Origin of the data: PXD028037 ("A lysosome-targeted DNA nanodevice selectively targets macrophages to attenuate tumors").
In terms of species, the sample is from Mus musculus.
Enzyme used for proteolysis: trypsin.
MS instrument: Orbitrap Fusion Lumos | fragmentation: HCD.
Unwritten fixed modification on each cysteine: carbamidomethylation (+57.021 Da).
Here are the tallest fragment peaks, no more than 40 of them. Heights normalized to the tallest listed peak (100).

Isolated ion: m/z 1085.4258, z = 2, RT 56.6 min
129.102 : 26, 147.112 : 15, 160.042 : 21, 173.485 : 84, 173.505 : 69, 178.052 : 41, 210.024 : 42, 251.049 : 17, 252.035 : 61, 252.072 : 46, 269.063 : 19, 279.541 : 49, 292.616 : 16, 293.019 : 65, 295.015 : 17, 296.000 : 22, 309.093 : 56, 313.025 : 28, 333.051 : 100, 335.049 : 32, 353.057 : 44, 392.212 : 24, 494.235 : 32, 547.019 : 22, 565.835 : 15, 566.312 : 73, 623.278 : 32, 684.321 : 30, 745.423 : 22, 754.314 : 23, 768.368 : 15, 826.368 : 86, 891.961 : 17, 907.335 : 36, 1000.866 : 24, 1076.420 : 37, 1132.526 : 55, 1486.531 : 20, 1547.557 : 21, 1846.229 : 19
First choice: GLGEHEMDEDEEDYESSAK
Match confidence: 0.90
Other possibilities: none found
Modified residues: none
Elemental formula: C87H128N22O41S
Intensity explained: 20%
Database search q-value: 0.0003
Species: Mus musculus
Stretches of unproven order: G1-E4, D8-D13, Y14-E15, S16-A18
Ion assignments: 129.102 (y1-H2O); 147.112 (y1); 392.212 (y4); 494.235 (b5); 623.278 (b6); 684.321 (y6); 754.314 (b7); 907.335 (y15(2+)); 1076.420 (prec-H2O(2+)); 1486.531 (b13); 1547.557 (y13)